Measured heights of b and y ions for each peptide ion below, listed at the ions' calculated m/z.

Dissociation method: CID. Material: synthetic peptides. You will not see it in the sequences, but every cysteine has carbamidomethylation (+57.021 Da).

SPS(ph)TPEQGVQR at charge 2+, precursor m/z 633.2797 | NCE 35
185.092 / 4 b2
303.178 / 10 y2
352.090 / 2 b3
402.246 / 4 y3
407.214 / 28 y7²⁺
453.138 / 10 b4
457.738 / 12 y8²⁺
459.267 / 25 y4
541.237 / 7 y9²⁺
550.191 / 1 b5
587.326 / 14 y5
589.764 / 7 y10²⁺
679.233 / 4 b6
716.369 / 12 y6
807.292 / 3 b7
813.421 / 100 y7
914.469 / 19 y8
963.382 / 1 b9
1081.467 / 5 y9
1091.441 / 3 b10

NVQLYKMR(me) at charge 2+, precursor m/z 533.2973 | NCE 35
189.135 / 7 y1
214.119 / 18 b2
306.170 / 1 y4²⁺
320.175 / 21 y2
342.177 / 33 b3
362.712 / 1 y5²⁺
426.742 / 72 y6²⁺
439.234 / 2 b7²⁺
448.270 / 25 y3
455.261 / 17 b4
476.276 / 40 y7²⁺
611.333 / 76 y4
618.325 / 5 b5
724.417 / 75 y5
746.420 / 1 b6
852.476 / 100 y6
877.460 / 8 b7

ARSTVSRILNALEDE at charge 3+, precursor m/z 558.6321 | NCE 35
228.146 / 1 b2
263.087 / 24 y2
379.717 / 3 b7²⁺
392.130 / 11 y3
436.259 / 3 b8²⁺
492.801 / 23 b9²⁺
505.214 / 7 y4
515.294 / 3 b5
536.785 / 4 y9²⁺
549.823 / 7 b10²⁺
576.251 / 5 y5
585.341 / 18 b11²⁺
641.883 / 54 b12²⁺
690.294 / 5 y6
706.404 / 100 b13²⁺
723.875 / 1 y13²⁺
763.918 / 57 b14²⁺

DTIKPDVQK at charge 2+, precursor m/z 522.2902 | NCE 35
217.082 / 7 b2
275.171 / 4 y2
330.166 / 3 b3
357.711 / 8 y6²⁺
374.240 / 52 y3
385.208 / 2 b7²⁺
414.253 / 15 y7²⁺
458.261 / 3 b4
464.777 / 48 y8²⁺
489.267 / 2 y4
555.314 / 2 b5
586.320 / 100 y5
670.341 / 49 b6
714.414 / 38 y6
769.409 / 11 b7
827.499 / 11 y7
897.468 / 16 b8

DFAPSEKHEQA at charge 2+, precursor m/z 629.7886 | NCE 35
218.114 / 3 y2
263.103 / 30 b2
334.140 / 14 b3
347.156 / 2 y3
414.696 / 2 y7²⁺
431.193 / 1 b4
463.222 / 100 y8²⁺
484.215 / 9 y4
498.741 / 57 y9²⁺
521.235 / 5 b9²⁺
572.275 / 45 y10²⁺
585.265 / 50 b10²⁺
612.310 / 17 y5
647.267 / 3 b6
741.353 / 3 y6
828.385 / 8 y7
912.421 / 2 b8
925.437 / 81 y8
996.474 / 7 y9
1041.464 / 18 b9

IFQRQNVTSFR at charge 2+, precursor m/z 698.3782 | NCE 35
261.160 / 10 b2
305.171 / 23 y5²⁺
322.187 / 19 y2
337.193 / 3 b5²⁺
362.193 / 3 y6²⁺
389.218 / 11 b3
394.214 / 3 b6²⁺
409.219 / 37 y3
426.222 / 3 y7²⁺
443.748 / 5 b7²⁺
494.272 / 10 b8²⁺
504.273 / 13 y8²⁺
510.267 / 76 y4
537.788 / 5 b9²⁺
545.319 / 53 b4
568.302 / 32 y9²⁺
609.336 / 48 y5
611.322 / 3 b10²⁺
641.836 / 15 y10²⁺
673.378 / 31 b5
723.378 / 56 y6
787.421 / 34 b6
851.437 / 100 y7
886.489 / 76 b7
987.537 / 69 b8
1007.538 / 2 y8
1074.569 / 42 b9
1221.637 / 79 b10

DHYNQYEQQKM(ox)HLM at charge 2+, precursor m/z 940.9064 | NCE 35
400.201 / 6 y3
416.156 / 11 b3
530.199 / 6 b4
547.237 / 6 y4
658.258 / 11 b5
675.332 / 6 y5
676.310 / 4 y10²⁺
741.309 / 2 b11²⁺
803.390 / 6 y6
809.839 / 30 b12²⁺
814.863 / 28 y12²⁺
821.321 / 17 b6
866.381 / 100 b13²⁺
883.393 / 98 y13²⁺
950.364 / 13 b7
1060.491 / 9 y8
1078.422 / 11 b8
1206.481 / 15 b9
1223.555 / 9 y9
1334.576 / 13 b10
1351.613 / 2 y10
1465.656 / 11 y11
1481.611 / 2 b11
1628.720 / 2 y12

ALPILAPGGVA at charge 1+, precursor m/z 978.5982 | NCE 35
395.265 / 3 b4
400.219 / 40 y5
471.256 / 13 y6
508.349 / 4 b5
579.386 / 41 b6
584.340 / 7 y7
676.439 / 2 b7
733.461 / 3 b8
790.482 / 12 b9
794.477 / 33 y9
889.551 / 100 b10

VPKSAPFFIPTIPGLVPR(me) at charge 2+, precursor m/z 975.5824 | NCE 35
325.223 / 2 b3
385.256 / 2 y3
412.255 / 2 b4
483.293 / 19 b5
652.414 / 24 y6
685.913 / 2 y12²⁺
698.405 / 1 b13²⁺
727.414 / 3 b7
734.440 / 2 y13²⁺
765.498 / 2 y7
783.458 / 2 b15²⁺
832.992 / 1 b16²⁺
866.546 / 2 y8
874.482 / 14 b8
877.522 / 24 y16²⁺
881.519 / 1 b17²⁺
926.048 / 14 y17²⁺
963.599 / 100 y9
987.566 / 32 b9
1076.683 / 23 y10
1084.619 / 1 b10
1185.667 / 1 b11
1223.751 / 9 y11
1298.751 / 22 b12
1370.819 / 3 y12
1467.872 / 99 y13
1538.909 / 9 y14
1565.909 / 2 b15
1625.941 / 15 y15
1664.977 / 3 b16
1754.036 / 2 y16
1762.030 / 1 b17

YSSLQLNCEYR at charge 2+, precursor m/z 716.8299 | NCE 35
251.103 / 5 b2
338.135 / 22 b3
451.219 / 5 b4
467.225 / 12 y3
491.724 / 9 y7²⁺
579.277 / 17 b5
591.782 / 25 y9²⁺
627.255 / 35 y4
635.298 / 7 y10²⁺
692.361 / 17 b6
741.298 / 94 y5
806.404 / 6 b7
854.383 / 100 y6
966.435 / 6 b8
982.441 / 79 y7
1095.478 / 19 b9
1182.557 / 17 y9
1258.541 / 5 b10
1269.589 / 2 y10